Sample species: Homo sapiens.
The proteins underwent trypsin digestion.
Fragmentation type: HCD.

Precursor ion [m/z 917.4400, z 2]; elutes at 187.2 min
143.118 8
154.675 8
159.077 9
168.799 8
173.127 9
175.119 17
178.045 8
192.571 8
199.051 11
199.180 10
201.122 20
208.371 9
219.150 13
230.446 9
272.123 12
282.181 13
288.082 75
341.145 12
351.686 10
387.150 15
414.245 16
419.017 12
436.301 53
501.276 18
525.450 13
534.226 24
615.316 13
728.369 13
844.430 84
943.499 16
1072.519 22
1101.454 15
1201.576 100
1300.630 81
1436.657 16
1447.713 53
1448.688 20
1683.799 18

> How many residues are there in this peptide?
Residue count: 17.

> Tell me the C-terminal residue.
Arginine, symbol R.

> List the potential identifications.
#1 DDGVFVQ(+0.98)EVTQNSPAAR (fairly confident, 90%)

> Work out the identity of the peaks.
1201.576 y11 | 844.430 y8 | 288.082 b3 | 1447.713 y13 | 201.122 internal-VT | 501.276 y5 | 175.119 y1 | 414.245 y4 | 943.499 y9 | 387.150 b4 | 615.316 y6 | 272.123 internal-DGV | 173.127 internal-VT-CO